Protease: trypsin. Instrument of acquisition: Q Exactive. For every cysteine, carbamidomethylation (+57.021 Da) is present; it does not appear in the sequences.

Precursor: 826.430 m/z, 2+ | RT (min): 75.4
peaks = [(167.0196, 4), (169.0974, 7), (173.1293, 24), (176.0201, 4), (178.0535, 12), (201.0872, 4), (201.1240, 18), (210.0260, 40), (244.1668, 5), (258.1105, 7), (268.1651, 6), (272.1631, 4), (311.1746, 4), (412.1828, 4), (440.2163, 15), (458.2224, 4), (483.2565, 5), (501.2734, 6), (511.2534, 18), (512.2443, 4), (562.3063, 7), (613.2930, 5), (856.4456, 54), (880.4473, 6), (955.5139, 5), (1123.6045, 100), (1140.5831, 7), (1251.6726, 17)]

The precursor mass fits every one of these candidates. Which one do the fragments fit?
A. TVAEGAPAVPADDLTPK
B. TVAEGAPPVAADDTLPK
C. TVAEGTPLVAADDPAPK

A, namely TVAEGAPAVPADDLTPK.

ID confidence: high
Explained peaks:
| m/z | ion |
|---|---|
| 169.0974 | int. AP |
| 173.1293 | a2 |
| 201.0872 | int. AE |
| 201.1240 | b2 |
| 244.1668 | y2 |
| 258.1105 | int. AEG |
| 268.1651 | int. PAV |
| 272.1631 | b3 |
| 440.2163 | b5-H2O |
| 458.2224 | b5 |
| 511.2534 | b6-H2O |
| 562.3063 | y11 2+ |
| 856.4456 | y8 |
| 955.5139 | y9 |
| 1123.6045 | y11 |
| 1251.6726 | y13 |